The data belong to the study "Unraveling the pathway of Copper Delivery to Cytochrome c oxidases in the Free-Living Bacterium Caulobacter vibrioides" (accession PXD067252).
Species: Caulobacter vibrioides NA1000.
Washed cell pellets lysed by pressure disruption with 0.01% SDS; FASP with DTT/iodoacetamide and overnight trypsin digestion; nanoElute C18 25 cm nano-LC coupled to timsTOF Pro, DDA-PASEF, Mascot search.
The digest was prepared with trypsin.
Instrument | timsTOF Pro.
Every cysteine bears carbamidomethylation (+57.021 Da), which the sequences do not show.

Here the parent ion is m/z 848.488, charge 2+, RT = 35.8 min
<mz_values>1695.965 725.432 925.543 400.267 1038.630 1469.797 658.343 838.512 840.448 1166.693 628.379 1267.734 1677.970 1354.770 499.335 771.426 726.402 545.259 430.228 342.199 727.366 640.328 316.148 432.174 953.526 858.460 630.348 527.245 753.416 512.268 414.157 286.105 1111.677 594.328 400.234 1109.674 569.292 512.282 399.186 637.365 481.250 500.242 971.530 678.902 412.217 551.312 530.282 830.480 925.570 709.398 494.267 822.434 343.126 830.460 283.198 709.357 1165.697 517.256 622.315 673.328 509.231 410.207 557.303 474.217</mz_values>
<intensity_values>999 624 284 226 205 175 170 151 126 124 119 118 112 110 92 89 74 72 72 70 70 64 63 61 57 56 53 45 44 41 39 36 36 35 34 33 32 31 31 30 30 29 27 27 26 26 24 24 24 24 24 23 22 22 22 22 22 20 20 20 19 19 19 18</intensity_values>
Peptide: IIDSTGALSLPEVPKR
Match probability: 99%
Modifications: none | Elemental formula: C75H130N20O24 | Backbone bonds with an ion: 12 of 15 | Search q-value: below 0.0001 | From protein: Dihydrolipoyl dehydrogenase (CCNA_00346, A0A0H3C3C8) | Position in protein: 161-176 | Measured neutral mass: 1694.961 Da
What each peak is:
| m/z | ion |
|---|---|
| 400.267 | y3 |
| 499.335 | y4 |
| 628.379 | y5 |
| 725.432 | y6 |
| 838.512 | y7 |
| 925.543 | y8 |
| 1038.630 | y9 |
| 1109.674 | y10 |
| 1166.693 | y11 |
| 1267.734 | y12 |
| 1354.770 | y13 |
| 1469.797 | y14 |
| 342.199 | b3 |
| 530.282 | b5 |
| 658.343 | b7 |
| 771.426 | b8 |
| 858.460 | b9 |
| 971.530 | b10 |
| 726.402 | y14-H2O++ |
| 512.268 | b5-H2O |
| 569.292 | b6-H2O |
| 640.328 | b7-H2O |
| 753.416 | b8-H2O |
| 840.448 | b9-H2O |
| 953.526 | b10-H2O |
| 630.348 | a7 |
| 830.460 | a9 |
| 1695.965 | parent |
| 316.148 | internal IDS |